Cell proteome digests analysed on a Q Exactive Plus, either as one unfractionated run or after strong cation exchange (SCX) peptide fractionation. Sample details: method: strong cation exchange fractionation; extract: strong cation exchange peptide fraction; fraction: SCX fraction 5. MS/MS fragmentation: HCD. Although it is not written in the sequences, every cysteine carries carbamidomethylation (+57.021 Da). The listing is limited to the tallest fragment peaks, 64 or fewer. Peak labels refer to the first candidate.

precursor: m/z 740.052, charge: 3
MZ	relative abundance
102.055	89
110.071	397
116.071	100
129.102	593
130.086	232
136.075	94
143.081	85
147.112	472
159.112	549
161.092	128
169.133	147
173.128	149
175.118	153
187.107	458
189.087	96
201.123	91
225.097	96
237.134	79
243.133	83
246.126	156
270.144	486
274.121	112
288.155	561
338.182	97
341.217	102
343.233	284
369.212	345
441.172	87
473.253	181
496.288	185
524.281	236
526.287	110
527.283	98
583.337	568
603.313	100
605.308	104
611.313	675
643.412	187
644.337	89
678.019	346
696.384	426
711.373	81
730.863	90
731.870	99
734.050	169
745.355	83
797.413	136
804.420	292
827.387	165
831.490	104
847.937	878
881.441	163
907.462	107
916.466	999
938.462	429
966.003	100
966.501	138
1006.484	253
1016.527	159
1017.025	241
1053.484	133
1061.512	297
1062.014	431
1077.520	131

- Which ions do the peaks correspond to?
  * 102.055 = E immonium
* 110.071 = H immonium
* 129.102 = y1-H2O
* 130.086 = y1-NH3
* 147.112 = y1
* 159.112 = a2
* 173.128 = internal-VT-CO
* 187.107 = b2
* 201.123 = internal-VT
* 225.097 = internal-HS
* 237.134 = internal-VH
* 270.144 = b3-H2O
* 288.155 = b3
* 338.182 = internal-TVH
* 343.233 = y3
* 369.212 = b4-H2O
* 441.172 = internal-HSSE
* 496.288 = a5
* 524.281 = b5
* 583.337 = y10++
* 611.313 = b6
* 644.337 = y17+++
* 678.019 = y18+++
* 696.384 = y12++
* 711.373 = b13++
* 734.050 = precursor-H2O+++
* 797.413 = y7
* 804.420 = y14++
* 827.387 = b8
* 847.937 = y15++
* 881.441 = b16++
* 907.462 = y16-H2O++
* 916.466 = y16++
* 938.462 = b17++
* 966.003 = y17++
* 966.501 = y17++ iso1
* 1016.527 = y18++
* 1017.025 = y18++ iso1
* 1053.484 = b10

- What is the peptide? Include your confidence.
  SVTVHSSEPEVRIPENNPVK
Probability correct: 0.99
Close rivals: none